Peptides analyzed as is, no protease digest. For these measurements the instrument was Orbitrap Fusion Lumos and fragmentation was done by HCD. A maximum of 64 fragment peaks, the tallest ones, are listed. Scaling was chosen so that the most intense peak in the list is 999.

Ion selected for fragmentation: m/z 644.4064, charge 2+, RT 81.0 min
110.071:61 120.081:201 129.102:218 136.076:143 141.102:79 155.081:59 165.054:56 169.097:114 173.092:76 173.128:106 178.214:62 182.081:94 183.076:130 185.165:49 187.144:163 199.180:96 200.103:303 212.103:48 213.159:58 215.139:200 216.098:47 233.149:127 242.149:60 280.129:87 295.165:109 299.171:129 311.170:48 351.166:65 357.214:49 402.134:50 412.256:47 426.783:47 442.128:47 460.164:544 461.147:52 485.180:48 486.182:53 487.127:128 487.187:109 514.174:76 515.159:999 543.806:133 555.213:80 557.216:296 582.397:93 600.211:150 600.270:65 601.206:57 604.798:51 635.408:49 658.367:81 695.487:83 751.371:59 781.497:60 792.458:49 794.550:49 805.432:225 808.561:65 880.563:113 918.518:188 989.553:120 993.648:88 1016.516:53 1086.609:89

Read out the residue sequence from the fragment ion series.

The precursor at m/z 644.4064 with charge 2+ has a neutral mass of 1286.798 Da.

y ladder from the C-terminus, baseline water + proton = 19.018:
y1 182.081: +163.063 = Y
y2 295.165: +113.084 = L/I
y? 635.408: +340.243 = residues not identified by this step
Intact peptide (MH+) less the final y ion: 652.40 = residues not identified by this step

For the b series, read from the N-terminus and start from a proton (1.007):
b2 200.103: +199.096 = possibly A + Q (order not shown)
b3 299.171: +99.068 = V
b4 412.256: +113.085 = L/I
b? 781.497: +369.241 = residues not identified by this step
b? 880.563: +99.066 = V
b? 993.648: +113.085 = L/I
From the last b ion to the whole peptide (MH+, less water): 276.15 = possibly L/I + Y (order not shown)

Given the precursor mass, the b ion at 412.256 and the y ion at 635.408 break bonds that are 241.15 apart: possibly L/I + Q (order not shown)
Given the precursor mass, the b ion at 781.497 and the y ion at 635.408 break bonds that are 128.09 apart: K

Sequence with mass gaps: [199.096 Da]VL[241.15 Da]KVLLY. L = Leu or Ile.

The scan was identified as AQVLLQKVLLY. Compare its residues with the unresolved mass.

AQ accounts for the 199.096 gap (calc. 199.096).
LQ accounts for the 241.15 gap (calc. 241.143).
Total: 1286.796 Da calculated, 1286.798 Da from the precursor.

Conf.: 99%
Peak assignments: 200.103 [b2], 136.076 [immonium Y], 183.076 [b2-NH3], 299.171 [b3], 880.563 [b8], 295.165 [y2], 182.081 [y1], 993.648 [b9], 781.497 [b7], 635.408 [y5], 412.256 [b4]